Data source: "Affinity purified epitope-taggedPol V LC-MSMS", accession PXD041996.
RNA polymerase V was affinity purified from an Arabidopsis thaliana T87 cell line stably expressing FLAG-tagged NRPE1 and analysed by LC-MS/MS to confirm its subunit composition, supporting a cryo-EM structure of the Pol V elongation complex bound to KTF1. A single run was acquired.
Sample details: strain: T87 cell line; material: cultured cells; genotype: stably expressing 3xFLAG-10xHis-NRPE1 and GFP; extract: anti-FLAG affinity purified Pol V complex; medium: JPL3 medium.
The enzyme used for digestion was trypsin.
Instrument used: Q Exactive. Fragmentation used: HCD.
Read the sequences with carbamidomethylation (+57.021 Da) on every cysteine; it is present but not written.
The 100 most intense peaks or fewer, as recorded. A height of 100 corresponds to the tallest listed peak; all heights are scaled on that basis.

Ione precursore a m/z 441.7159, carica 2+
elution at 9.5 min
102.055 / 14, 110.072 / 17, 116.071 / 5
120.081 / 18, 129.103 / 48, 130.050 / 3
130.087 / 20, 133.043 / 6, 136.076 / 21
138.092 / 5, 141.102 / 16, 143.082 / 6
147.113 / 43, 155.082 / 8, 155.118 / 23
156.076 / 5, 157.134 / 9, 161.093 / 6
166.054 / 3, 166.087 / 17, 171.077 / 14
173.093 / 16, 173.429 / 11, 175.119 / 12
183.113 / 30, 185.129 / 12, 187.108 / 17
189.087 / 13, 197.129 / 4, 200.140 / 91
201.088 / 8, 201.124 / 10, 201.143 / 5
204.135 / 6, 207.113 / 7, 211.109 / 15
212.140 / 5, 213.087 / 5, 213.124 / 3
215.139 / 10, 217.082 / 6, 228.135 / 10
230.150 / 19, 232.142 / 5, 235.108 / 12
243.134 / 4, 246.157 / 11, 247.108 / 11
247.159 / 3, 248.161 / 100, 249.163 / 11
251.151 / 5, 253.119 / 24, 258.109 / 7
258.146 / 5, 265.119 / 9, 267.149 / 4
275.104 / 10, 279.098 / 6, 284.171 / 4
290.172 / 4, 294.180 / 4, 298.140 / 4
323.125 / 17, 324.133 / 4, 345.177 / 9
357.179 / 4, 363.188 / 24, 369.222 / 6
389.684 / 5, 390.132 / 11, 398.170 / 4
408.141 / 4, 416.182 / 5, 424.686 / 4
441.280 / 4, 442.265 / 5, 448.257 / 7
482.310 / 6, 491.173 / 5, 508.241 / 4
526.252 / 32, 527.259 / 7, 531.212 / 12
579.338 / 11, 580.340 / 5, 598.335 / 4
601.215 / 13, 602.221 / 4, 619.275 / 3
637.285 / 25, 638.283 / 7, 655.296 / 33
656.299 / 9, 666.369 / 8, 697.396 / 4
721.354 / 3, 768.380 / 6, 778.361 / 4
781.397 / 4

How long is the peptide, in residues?
The peptide is 7 residues long.

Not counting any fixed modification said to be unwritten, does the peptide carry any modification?
No, there is none to report.

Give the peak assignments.
147.113 y1; 248.161 y2; 363.188 y3; 526.252 y4; 655.296 y5; 768.380 y6; 228.135 b2; 357.179 b3; 129.103 y1-H2O; 130.087 y1-NH3; 230.150 y2-H2O; 345.177 y3-H2O; 508.241 y4-H2O; 637.285 y5-H2O; 211.109 b2-NH3; 200.140 a2; 390.132 internal EYD-H2O; 408.141 internal EYD; 102.055 imm(E); 136.076 imm(Y); 201.143 a2+i; 249.163 y2+i; 527.259 y4+i; 638.283 y5-H2O+i; 656.299 y5+i

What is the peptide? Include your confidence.
NLEYDTK - very high